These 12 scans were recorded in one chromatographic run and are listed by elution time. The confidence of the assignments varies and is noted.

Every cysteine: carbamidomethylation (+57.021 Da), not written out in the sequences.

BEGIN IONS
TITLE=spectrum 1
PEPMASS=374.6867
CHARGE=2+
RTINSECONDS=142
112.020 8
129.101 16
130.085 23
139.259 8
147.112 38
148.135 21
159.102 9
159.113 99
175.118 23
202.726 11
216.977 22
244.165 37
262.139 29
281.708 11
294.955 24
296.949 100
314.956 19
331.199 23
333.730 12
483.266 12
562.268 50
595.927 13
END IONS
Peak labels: 147.112 = y1 | 244.165 = y2 | 331.199 = y3 | 562.268 = y5 | 129.101 = y1-H2O | 130.085 = y1-NH3 | 159.113 = a2
Rank 1: SVACSPK
Conf.: fair
Other possibilities: none

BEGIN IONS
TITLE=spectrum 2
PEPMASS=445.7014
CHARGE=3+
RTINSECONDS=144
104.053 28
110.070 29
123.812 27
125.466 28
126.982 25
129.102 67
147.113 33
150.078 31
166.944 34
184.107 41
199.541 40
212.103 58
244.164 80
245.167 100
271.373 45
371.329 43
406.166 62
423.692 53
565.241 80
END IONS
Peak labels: -
Rank 1: unidentified

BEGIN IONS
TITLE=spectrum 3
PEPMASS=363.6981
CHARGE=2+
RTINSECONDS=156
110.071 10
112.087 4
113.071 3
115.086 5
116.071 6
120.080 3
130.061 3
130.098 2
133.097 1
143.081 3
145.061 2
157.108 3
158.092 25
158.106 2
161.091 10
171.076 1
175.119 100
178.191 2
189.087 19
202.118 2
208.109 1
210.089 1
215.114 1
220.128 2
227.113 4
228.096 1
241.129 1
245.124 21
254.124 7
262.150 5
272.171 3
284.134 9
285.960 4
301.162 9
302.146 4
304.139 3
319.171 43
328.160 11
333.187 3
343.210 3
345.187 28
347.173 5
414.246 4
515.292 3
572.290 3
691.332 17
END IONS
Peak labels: -
Rank 1: unassigned

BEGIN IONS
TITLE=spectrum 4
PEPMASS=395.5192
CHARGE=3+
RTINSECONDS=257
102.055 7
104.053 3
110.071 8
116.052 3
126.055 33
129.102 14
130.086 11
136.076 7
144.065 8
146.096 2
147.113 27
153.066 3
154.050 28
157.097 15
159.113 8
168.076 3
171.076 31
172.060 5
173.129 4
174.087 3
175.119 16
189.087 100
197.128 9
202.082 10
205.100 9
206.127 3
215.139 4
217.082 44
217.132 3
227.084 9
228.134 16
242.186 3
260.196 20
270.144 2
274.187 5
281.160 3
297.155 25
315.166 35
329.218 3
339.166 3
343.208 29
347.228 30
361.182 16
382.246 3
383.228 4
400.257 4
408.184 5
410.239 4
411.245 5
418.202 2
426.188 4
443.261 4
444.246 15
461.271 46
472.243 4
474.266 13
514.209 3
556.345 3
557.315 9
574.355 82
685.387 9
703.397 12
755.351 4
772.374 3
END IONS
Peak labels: -
Rank 1: unknown

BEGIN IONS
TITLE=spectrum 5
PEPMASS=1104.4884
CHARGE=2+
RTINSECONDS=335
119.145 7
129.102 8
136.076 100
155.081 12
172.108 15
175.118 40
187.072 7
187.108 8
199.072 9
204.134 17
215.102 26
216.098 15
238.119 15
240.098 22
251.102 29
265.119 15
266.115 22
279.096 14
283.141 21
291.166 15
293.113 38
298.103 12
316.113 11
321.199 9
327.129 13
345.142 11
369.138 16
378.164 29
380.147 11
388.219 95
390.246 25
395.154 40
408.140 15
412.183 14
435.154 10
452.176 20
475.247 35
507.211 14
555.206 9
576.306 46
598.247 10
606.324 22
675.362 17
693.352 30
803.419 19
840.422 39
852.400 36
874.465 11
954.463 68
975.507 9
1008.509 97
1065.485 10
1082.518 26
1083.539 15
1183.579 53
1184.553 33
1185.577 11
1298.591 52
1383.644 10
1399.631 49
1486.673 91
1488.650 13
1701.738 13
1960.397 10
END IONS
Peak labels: 175.118 = y1 | 390.246 = y3 | 606.324 = y5 | 693.352 = y6 | 840.422 = y7 | 954.463 = y8 | 1082.518 = y9 | 1183.579 = y10 | 1298.591 = y11 | 1399.631 = y12 | 1486.673 = y13 | 1701.738 = y15 | 215.102 = b2 | 378.164 = b3 | 507.211 = b4 | 1065.485 = y9-NH3 | 187.108 = a2 | 216.098 = int SQ | 251.102 = int DY-CO | 265.119 = int YE-CO | 279.096 = int DY | 293.113 = int YE | 327.129 = int ESQ-H2O | 345.142 = int ESQ | 380.147 = int YES | 408.140 = int DYE | 136.076 = immonium Y
Rank 1: VDYESQSTDTQNFSSESKR
Conf.: firm
Other possibilities: none
Elemental formula: C90H138N26O39
Theoretical neutral mass: 2206.9614 Da
Error: +0.4 ppm
Cleavages seen: 14 of 18
Residues whose order the peaks leave open: V1-D2, S5-Q6, S15-E16, S17-K18

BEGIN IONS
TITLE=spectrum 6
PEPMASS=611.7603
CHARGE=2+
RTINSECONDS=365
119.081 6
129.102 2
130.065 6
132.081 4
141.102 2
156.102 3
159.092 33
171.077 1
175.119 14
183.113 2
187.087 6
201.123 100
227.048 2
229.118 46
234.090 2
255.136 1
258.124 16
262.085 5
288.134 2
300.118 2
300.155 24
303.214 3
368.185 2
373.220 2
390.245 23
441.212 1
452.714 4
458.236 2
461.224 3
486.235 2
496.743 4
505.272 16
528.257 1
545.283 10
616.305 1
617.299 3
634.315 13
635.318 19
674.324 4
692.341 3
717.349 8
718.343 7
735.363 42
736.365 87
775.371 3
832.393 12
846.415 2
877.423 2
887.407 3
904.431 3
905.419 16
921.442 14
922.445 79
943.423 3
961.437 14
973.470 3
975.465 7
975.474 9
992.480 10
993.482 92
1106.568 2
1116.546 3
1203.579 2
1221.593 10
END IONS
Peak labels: 175.119 = y1 | 545.283 = y4 | 674.324 = y5 | 775.371 = y6 | 832.393 = y7 | 961.437 = y8 | 262.085 = b2 | 528.257 = y4-NH3 | 943.423 = y8-H2O | 234.090 = a2 | 159.092 = immonium W
Rank 1: TCEGTEPWSR
Conf.: good
Other possibilities: none
Elemental formula: C50H75N15O19S
Theoretical neutral mass: 1221.5084 Da
Error: -2.0 ppm
Cleavages seen: 6 of 9
Residues whose order the peaks leave open: T1-C2, P7-S9

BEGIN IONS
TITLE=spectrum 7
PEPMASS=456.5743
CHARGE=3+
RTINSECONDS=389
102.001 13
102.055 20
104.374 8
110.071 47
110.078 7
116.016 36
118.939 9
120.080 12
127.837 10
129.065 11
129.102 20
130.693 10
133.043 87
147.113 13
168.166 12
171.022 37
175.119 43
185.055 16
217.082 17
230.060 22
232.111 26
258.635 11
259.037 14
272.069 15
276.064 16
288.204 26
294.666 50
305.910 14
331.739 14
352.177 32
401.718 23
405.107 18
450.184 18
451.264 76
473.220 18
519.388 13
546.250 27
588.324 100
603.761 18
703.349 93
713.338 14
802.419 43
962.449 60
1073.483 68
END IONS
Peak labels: -
Rank 1: unidentified

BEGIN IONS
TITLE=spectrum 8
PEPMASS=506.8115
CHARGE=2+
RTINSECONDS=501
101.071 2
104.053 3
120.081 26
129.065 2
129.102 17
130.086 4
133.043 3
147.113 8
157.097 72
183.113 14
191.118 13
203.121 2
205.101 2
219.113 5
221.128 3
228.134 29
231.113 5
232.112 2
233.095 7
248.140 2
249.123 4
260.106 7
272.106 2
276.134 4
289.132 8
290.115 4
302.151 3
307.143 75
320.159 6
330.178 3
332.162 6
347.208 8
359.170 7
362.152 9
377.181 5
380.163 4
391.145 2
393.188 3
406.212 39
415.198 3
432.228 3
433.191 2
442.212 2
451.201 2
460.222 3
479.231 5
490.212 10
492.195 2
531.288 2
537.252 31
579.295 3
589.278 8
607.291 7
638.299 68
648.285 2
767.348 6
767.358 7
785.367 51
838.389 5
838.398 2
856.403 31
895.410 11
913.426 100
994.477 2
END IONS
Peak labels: -
Rank 1: not identified

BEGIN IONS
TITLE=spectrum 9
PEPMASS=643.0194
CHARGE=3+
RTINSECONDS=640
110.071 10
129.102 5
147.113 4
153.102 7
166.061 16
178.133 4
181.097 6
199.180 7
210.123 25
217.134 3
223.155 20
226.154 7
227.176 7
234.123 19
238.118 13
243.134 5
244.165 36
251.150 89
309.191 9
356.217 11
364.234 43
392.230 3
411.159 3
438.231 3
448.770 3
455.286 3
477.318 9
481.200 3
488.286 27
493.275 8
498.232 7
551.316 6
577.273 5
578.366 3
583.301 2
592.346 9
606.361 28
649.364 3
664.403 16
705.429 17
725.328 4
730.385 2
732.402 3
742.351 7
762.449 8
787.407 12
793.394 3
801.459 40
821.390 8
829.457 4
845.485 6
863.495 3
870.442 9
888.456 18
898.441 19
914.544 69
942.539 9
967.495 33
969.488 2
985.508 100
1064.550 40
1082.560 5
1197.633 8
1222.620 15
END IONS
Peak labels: -
Rank 1: unknown

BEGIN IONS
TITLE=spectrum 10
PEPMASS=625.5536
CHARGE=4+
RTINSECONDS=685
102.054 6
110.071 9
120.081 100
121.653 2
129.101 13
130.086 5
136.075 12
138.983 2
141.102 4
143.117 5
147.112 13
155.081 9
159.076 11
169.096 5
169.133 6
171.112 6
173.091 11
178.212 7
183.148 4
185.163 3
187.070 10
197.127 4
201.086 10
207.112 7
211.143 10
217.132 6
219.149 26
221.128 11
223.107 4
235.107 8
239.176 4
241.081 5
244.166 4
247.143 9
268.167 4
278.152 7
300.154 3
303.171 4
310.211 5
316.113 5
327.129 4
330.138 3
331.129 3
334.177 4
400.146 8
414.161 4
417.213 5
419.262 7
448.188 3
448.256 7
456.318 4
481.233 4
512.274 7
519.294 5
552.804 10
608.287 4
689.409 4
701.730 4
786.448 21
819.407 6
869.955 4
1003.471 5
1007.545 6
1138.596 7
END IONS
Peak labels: -
Rank 1: unidentified

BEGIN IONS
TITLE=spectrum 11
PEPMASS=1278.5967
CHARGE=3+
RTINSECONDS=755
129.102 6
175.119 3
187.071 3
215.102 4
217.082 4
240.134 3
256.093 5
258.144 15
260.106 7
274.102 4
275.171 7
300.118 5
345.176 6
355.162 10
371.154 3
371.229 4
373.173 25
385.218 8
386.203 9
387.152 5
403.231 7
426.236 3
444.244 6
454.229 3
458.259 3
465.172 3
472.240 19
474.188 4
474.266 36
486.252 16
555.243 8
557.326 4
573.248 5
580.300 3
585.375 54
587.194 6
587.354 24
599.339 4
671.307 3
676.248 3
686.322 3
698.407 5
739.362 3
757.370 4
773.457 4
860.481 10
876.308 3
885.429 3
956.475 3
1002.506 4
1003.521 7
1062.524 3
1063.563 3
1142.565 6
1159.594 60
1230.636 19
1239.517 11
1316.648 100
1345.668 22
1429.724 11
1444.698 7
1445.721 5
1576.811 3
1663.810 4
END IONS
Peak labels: 275.171 = y2 | 403.231 = y3 | 474.266 = y4 | 587.354 = y5 | 773.457 = y7 | 860.481 = y8 | 1062.524 = y10 | 1159.594 = y11 | 580.300 = y11(2+) | 1230.636 = y12 | 1345.668 = y13 | 215.102 = b2 | 373.173 = b4 | 472.240 = b5 | 698.407 = b7 | 956.475 = b9 | 1142.565 = b11 | 129.102 = y1-H2O | 258.144 = y2-NH3 | 385.218 = y3-H2O | 386.203 = y3-NH3 | 355.162 = b4-H2O | 454.229 = b5-H2O | 345.176 = a4 | 444.244 = a5 | 187.071 = int EG | 217.082 = int DT | 256.093 = int DTG-H2O | 260.106 = int MQ | 274.102 = int DTG | 300.118 = int PSD | 371.154 = int DAPS | 371.229 = int ELK | 387.152 = int PSDS | 486.252 = int ELKD | 573.248 = int PSDSSV
Rank 1: VDTGVILEEGELKDDGEDSEMQVDAPSDSSVIAQQK
Conf.: good
Other possibilities: none
Elemental formula: C158H257N41O67S
Theoretical neutral mass: 3832.7684 Da
Error: -0.0 ppm
Cleavages seen: 16 of 35
Residues whose order the peaks leave open: V1-D2, T3-G4, G10-E11, L12-V23, S27-D28, S30-V31, Q35-K36

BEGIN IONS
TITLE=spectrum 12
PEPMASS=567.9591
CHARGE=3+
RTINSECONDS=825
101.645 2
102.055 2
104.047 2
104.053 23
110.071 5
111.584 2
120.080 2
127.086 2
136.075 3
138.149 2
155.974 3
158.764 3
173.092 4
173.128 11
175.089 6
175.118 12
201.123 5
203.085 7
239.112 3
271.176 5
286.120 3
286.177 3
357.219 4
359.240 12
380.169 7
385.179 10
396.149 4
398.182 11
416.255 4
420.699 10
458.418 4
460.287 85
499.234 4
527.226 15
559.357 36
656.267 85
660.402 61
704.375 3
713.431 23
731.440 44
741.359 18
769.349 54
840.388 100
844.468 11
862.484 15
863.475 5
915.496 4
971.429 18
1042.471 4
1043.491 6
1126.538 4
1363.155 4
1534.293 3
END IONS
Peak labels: -
Rank 1: no confident match

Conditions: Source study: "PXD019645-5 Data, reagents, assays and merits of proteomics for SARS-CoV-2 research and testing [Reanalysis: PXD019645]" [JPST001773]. Cell lysate digested and fractionated offline (about 48 fractions); fractions analysed by LC-MS/MS on an Orbitrap Fusion Lumos, processed with MaxQuant. Proteolysis was carried out with trypsin. Instrument = Orbitrap Fusion Lumos.